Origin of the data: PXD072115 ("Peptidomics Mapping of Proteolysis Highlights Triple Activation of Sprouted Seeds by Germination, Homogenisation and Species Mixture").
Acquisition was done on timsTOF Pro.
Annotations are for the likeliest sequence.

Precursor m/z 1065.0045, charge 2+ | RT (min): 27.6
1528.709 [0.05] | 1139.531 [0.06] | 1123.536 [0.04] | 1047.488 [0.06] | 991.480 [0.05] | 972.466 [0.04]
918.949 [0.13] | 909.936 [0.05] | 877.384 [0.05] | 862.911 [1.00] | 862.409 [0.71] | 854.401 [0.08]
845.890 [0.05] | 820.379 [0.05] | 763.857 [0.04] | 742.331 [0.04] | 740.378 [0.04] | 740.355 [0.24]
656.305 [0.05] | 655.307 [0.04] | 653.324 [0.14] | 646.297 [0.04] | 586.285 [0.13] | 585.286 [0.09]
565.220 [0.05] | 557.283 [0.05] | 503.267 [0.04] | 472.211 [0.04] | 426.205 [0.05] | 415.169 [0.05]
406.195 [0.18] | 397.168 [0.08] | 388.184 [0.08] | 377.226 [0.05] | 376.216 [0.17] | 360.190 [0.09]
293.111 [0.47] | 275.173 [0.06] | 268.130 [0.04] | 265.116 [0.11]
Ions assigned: [(862.91, "y(16)++ 13C"), (862.41, "y(16)++"), (293.11, "b(2)+"), (740.36, "y(6)+"), (406.20, "b(3)+"), (376.22, "y(3)+"), (653.32, "y(5)+"), (918.95, "y(17)++"), (586.29, "b(5)-H2O+"), (265.12, "a(2)+"), (585.29, "int(PTSEGI)"), (388.18, "b(3)-H2O+"), (1047.49, "b(10)+"), (1139.53, "y(10)+"), (275.17, "y(2)+"), (991.48, "y(18)-H2O++"), (909.94, "y(17)-H2O++"), (820.38, "b(7)+"), (877.38, "b(8)+"), (972.47, "b(9)-H2O+")]
Possible sequences:
1. EYIPTSEGIGENVSNYTQK (prob. 0.99)
Formula: C92H141N23O35
Precursor mass error: -0.7 ppm
Share of listed intensity explained: 79%
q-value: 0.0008
Protein: Seed biotin-containing protein SBP65 (LOC101504303, A0A1S2XET4)
Location: 449-467
Protein's organism: Cicer arietinum
Precursor neutral mass: 2127.994 Da
Peptide ends: one end was not made by the enzyme
Residues the ladder does not order: E1-Y2, P4-E7, E11-V13, N15-Y16, Q18-K19